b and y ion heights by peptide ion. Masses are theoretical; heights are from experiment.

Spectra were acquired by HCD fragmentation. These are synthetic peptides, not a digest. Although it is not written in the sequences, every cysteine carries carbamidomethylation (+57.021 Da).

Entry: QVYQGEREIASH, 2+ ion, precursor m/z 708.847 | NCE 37
156.077 100 y_1
228.134 19 b_2
243.109 37 y_2
314.146 12 y_3
391.198 7 b_3
427.230 4 y_4
513.752 2 y_9^2
595.283 6 y_10^2
631.312 4 b_11^2
644.818 3 y_11^2
712.374 6 y_6
841.416 2 y_7
861.421 2 b_7
898.438 27 y_8
990.464 9 b_8
1026.496 18 y_9
1103.548 5 b_9
1174.585 9 b_10
1189.560 52 y_10
1261.617 12 b_11
1288.628 4 y_11

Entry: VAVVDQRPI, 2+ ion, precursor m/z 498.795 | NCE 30
132.102 27 y_1
171.113 70 b_2
229.155 69 y_2
257.161 5 y_4^2
270.181 41 b_3
385.256 8 y_3
413.743 7 y_7^2
433.248 6 b_8^2
513.314 53 y_4
628.341 82 y_5
727.410 100 y_6
768.436 11 b_7
826.478 52 y_7
865.489 13 b_8
897.515 22 y_8

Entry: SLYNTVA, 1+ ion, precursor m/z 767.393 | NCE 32
189.123 20 y_2
201.123 100 b_2
364.187 57 b_3
478.230 19 b_4
579.277 44 b_5

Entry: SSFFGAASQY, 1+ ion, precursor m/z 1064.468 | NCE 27
175.071 1 b_2
310.140 71 y_2
322.140 52 b_3
397.172 78 y_3
468.209 38 y_4
469.208 28 b_4
526.230 33 b_5
539.246 23 y_5
596.267 48 y_6
597.267 100 b_6
668.304 99 b_7
743.336 41 y_7
755.336 36 b_8
883.394 20 b_9
890.404 13 y_8

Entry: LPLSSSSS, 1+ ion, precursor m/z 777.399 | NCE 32
193.082 6 y_2
211.144 100 b_2
324.228 37 b_3
411.260 43 b_4
498.292 14 b_5
585.324 9 b_6
664.315 70 y_7
672.356 5 b_7

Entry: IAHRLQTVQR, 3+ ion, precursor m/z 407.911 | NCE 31
175.119 9 y_1
185.128 4 b_2
239.648 1 b_4^2
303.178 4 y_2
402.246 4 y_3
450.772 13 y_7^2
503.294 6 y_4
519.302 67 y_8^2
554.820 100 y_9^2
631.352 2 y_5
744.436 4 y_6

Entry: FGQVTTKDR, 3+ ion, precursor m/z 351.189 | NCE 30
175.119 32 y_1
205.097 6 b_2
260.148 6 y_4^2
290.146 13 y_2
310.672 19 y_5^2
333.156 6 b_3
360.206 17 y_6^2
418.241 22 y_3
424.235 3 y_7^2
452.746 29 y_8^2
519.289 44 y_4
620.336 100 y_5
719.405 61 y_6

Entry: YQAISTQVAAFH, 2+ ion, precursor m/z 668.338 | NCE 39
156.077 95 y_1
292.129 100 b_2
303.145 39 y_2
363.166 41 b_3
374.182 22 y_3
445.219 23 y_4
476.250 1 b_4
487.259 8 y_9^2
544.288 7 y_5
672.346 2 y_6
773.394 2 y_7
860.426 5 y_8
973.510 2 y_9
1044.547 3 y_10

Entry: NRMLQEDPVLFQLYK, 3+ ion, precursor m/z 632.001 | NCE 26
147.113 7 y_1
271.151 10 b_2
310.176 10 y_2
322.171 11 b_5^2
386.692 6 b_6^2
402.192 9 b_3
406.239 6 y_6^2
423.260 7 y_3
444.206 21 b_7^2
492.732 35 b_8^2
504.300 90 y_8^2
515.276 35 b_4
542.266 8 b_9^2
551.319 10 y_4
561.813 5 y_9^2
598.808 6 b_10^2
626.335 4 y_10^2
643.334 33 b_5
672.342 2 b_11^2
698.387 51 y_5
736.372 3 b_12^2
772.377 17 b_6
792.914 2 b_13^2
811.471 79 y_6
887.404 100 b_7
910.540 21 y_7
984.457 4 b_8
1007.592 62 y_8
1083.525 16 b_9
1122.619 8 y_9
1196.609 2 b_10
1251.662 5 y_10

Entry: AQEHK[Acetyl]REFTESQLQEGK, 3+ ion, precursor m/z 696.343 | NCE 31
147.113 17 y_1
200.103 40 b_2
204.134 55 y_2
333.177 14 y_3
461.235 16 y_4
534.765 37 b_8^2
574.320 21 y_5
585.289 39 b_9^2
649.810 42 b_10^2
757.355 75 b_12^2
789.410 21 y_7
811.413 54 y_13^2
813.897 44 b_13^2
877.926 41 b_14^2
879.942 70 y_14^2
944.463 100 y_15^2

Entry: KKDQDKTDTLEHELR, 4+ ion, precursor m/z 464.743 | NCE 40
129.102 100 b_2^2
175.119 54 y_1
257.197 3 b_2
277.656 44 y_4^2
288.203 61 y_2
342.177 5 y_5^2
354.180 5 b_9^3
372.224 2 b_3
398.719 8 y_6^2
417.246 56 y_3
449.243 7 y_7^2
480.243 3 b_8^2
506.757 5 y_8^2
530.767 5 b_9^2
554.305 72 y_4
557.280 8 y_9^2
576.623 2 y_14^3
615.310 10 b_5
621.328 3 y_10^2
683.347 53 y_5
796.431 17 y_6
897.479 13 y_7
1012.506 9 y_8
1113.553 7 y_9

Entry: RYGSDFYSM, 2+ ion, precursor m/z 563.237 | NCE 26
150.058 41 y_1
237.090 81 y_2
363.664 1 b_6^2
400.154 4 y_3
445.196 5 b_7^2
488.712 12 b_8^2
579.252 18 b_5
726.321 63 b_6
889.384 100 b_7
976.416 39 b_8

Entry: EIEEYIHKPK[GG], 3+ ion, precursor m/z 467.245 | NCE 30
243.134 7 b_2
261.156 9 y_1
312.185 33 y_4^2
358.208 76 y_2
368.727 19 y_5^2
450.259 35 y_6^2
486.303 39 y_3
514.780 25 y_7^2
570.290 100 b_9^2
579.301 65 y_8^2
623.362 60 y_4
635.843 6 y_9^2
736.446 14 y_5
899.510 8 y_6